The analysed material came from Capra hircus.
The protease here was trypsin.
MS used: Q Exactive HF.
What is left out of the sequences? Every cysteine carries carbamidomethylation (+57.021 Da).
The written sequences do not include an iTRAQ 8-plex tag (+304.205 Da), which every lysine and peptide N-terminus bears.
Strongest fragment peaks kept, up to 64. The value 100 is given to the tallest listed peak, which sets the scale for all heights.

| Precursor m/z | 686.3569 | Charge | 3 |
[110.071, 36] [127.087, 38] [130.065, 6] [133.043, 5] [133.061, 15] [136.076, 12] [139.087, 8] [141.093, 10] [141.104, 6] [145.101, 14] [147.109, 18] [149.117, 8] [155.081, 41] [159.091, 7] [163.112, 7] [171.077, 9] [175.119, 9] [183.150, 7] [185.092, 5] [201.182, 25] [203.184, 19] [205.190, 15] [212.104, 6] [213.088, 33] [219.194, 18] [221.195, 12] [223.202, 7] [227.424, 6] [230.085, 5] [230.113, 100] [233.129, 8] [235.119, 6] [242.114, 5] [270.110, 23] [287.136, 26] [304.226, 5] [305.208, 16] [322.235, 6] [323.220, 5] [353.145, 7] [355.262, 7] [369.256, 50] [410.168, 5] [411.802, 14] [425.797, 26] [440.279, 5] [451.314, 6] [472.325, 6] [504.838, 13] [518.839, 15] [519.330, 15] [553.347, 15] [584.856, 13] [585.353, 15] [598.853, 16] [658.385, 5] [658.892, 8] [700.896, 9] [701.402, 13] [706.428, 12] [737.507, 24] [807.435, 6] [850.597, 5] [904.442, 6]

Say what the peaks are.
y1 +N (133.061), y2 +P (230.113), y3 +G (287.136), b1 +K (737.507), b1^2 (369.256), b2 +I (850.597), b2^2 (425.797), b3^2 +W (518.839), b4^2 +C (598.853), b6^2 +FG (700.896), y2-H2O (212.104), y2-NH3 (213.088), y3-NH3 (270.110), immonium C(cam) (133.043), immonium W (159.091), b6^2 iso1 (701.402)

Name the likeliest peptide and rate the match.
KIWCFGPDGTGPN (0.99)

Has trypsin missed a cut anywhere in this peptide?
The peptide has 1, after K1.

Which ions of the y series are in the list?
y1, y2 and y3.